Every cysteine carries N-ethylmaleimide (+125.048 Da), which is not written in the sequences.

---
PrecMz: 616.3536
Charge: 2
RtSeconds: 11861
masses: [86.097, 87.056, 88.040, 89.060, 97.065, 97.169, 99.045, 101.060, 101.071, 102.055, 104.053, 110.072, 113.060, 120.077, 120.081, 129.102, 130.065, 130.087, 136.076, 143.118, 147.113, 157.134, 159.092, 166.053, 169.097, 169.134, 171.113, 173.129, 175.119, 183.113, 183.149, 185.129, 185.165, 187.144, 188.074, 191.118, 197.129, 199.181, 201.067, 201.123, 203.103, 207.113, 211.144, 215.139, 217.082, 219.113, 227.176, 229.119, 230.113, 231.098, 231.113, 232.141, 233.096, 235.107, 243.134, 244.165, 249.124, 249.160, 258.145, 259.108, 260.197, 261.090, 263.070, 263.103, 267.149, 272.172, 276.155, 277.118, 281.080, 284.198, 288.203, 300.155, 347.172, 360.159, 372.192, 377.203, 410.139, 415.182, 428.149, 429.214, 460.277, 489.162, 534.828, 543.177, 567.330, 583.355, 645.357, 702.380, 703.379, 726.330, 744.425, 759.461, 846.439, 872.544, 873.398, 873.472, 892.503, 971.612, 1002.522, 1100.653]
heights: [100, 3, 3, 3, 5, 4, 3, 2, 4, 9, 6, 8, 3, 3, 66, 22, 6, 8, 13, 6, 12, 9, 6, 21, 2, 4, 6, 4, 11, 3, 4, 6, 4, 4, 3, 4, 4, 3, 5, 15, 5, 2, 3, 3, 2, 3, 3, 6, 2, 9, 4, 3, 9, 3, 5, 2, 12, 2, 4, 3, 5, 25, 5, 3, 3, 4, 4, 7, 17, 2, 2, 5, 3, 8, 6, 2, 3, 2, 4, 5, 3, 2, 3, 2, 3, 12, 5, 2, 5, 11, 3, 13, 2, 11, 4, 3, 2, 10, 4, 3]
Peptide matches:
- MEVLSLVAEIK (99%)
Precursor error: +2.7 ppm
Intensity explained: 35%
Backbone bonds with an ion: 7 of 10
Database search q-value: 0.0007
From protein: Autophagy-related protein 2 (Atg2, Q9VZX7)
Order not fixed by the main ion series: S5-V7, A8-E9
Ions assigned:
147.113 y1
260.197 y2
460.277 y4
759.461 y7
872.544 y8
971.612 y9
1100.653 y10
261.090 b2
360.159 b3
129.102 y1-H2O
130.087 y1-NH3
233.096 a2
284.198 internal-LVA
300.155 internal-VAE
86.097 L/I immonium
102.055 E immonium
104.053 M immonium

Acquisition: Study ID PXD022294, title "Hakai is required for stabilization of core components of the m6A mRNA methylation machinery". Sample source (organism): Drosophila melanogaster. Conditions of this sample: strain: S2R+; material: cells; genotype: control knockdown (lacZ dsRNA). enzyme=trypsin. The mass spectrometer used was Q Exactive Plus, with HCD as the fragmentation method.